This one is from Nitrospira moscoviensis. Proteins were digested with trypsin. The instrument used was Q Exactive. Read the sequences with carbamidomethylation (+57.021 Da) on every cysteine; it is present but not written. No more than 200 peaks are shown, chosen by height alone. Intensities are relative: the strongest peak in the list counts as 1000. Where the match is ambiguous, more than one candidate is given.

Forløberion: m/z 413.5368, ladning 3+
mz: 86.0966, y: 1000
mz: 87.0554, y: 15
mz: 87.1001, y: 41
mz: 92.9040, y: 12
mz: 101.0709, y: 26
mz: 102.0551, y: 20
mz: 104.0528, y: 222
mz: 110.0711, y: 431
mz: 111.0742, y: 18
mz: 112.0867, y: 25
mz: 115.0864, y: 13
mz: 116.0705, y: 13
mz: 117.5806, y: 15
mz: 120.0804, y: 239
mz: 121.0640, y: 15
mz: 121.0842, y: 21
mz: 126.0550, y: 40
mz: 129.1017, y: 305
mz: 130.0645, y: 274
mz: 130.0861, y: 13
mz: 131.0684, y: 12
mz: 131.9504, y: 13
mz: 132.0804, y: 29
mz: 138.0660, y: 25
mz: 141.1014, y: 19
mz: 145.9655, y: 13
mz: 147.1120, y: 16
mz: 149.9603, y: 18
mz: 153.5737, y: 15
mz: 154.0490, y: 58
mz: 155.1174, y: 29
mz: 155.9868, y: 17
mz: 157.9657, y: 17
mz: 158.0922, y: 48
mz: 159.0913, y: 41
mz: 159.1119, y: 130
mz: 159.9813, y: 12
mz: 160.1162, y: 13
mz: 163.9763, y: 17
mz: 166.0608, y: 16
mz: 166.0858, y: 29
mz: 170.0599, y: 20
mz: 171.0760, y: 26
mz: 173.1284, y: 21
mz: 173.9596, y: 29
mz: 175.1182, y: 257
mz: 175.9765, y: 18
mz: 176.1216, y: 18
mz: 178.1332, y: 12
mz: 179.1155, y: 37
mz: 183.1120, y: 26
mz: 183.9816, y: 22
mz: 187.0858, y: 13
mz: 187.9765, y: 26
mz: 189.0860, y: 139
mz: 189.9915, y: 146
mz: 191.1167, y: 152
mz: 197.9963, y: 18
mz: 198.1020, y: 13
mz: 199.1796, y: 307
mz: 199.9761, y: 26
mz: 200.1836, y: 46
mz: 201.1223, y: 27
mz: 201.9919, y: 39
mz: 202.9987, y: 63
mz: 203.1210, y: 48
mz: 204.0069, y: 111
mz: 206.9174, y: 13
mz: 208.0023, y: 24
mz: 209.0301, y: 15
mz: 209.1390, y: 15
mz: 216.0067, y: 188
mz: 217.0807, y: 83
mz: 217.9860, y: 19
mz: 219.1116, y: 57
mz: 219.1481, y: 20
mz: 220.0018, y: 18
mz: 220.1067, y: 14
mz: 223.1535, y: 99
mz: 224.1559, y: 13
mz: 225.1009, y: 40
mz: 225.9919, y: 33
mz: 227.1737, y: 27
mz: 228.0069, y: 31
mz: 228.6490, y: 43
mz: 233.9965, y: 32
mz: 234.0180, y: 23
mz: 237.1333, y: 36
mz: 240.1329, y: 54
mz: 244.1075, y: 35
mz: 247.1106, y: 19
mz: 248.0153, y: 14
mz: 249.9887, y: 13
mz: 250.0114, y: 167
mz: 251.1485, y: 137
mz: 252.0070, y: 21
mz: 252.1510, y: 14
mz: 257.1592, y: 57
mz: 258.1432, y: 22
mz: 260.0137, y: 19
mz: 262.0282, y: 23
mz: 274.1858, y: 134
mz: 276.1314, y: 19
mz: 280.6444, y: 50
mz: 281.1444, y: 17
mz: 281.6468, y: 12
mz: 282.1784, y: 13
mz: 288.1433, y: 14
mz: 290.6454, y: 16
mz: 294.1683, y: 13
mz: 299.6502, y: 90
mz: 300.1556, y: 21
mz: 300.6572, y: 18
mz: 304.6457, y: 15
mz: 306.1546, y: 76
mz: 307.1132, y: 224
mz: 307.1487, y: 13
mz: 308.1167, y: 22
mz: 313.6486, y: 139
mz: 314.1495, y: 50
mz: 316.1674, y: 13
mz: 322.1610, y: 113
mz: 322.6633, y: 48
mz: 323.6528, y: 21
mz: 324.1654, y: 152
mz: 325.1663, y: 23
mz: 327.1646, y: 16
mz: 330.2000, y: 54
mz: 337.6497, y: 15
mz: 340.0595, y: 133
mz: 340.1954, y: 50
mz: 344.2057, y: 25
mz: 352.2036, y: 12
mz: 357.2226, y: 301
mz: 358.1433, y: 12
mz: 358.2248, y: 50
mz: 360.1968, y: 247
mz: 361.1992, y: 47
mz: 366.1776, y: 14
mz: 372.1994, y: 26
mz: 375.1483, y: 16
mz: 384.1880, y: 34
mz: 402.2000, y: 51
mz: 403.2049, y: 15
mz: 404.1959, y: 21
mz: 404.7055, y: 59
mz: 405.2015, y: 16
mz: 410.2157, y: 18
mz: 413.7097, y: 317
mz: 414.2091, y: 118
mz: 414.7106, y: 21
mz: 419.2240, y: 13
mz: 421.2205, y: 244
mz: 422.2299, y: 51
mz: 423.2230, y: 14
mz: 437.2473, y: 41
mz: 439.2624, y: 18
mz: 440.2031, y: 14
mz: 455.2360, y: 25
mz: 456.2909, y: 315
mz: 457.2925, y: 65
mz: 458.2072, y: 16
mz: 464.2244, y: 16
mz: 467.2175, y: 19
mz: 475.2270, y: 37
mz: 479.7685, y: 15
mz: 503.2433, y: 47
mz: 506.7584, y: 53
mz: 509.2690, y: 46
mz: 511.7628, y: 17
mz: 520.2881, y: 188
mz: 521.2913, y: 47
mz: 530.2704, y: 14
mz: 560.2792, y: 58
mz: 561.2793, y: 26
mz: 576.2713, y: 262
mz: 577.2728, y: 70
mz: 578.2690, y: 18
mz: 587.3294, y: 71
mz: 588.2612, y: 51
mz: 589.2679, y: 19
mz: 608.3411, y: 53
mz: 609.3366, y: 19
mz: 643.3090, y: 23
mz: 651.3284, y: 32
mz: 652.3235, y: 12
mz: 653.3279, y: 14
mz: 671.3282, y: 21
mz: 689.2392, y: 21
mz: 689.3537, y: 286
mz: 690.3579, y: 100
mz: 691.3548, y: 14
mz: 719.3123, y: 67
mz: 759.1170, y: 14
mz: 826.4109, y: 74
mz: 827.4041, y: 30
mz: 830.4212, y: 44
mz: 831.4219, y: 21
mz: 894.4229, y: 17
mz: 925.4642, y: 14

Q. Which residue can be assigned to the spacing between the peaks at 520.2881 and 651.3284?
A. The two peaks differ by 131.0403; this matches methionine (M), residue mass 131.0405.

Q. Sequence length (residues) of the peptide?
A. 10 amino acid residues.

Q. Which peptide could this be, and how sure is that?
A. SEKGWMVM(ox)VR
Match probability: 0.99

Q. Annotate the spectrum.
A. 102.0551 [immonium E], 104.0528 [immonium M], 112.0867 [immonium R-NH3], 158.0922 [y1-NH3+], 159.0913 [immonium W], 175.1182 [y1+], 176.1216 [y1+ iso1], 189.0860 [a2+], 217.0807 [b2+], 257.1592 [y2-NH3+], 274.1858 [y2+], 327.1646 [b3-H2O+], 357.2226 [y3-CH4SO+], 358.2248 [y3-CH4SO+ iso1], 384.1880 [b4-H2O+], 402.2000 [b4+], 403.2049 [b4+ iso1], 404.1959 [y3-NH3+], 421.2205 [y3+], 456.2909 [y4-CH4SO+], 457.2925 [y4-CH4SO+ iso1], 479.7685 [y8-CH4SO++], 511.7628 [y8++], 520.2881 [y4+], 521.2913 [y4+ iso1], 587.3294 [y5-CH4SO+], 651.3284 [y5+], 719.3123 [b6+], 894.4229 [y7+]
Looks chimeric with: LISVHLTDGQR/3 at m/z 413.56, with 227.1737 [b2+], 360.1968 [y3+], 475.2270 [y4+], 576.2713 [y5+], 689.3537 [y6+], 826.4109 [y7+]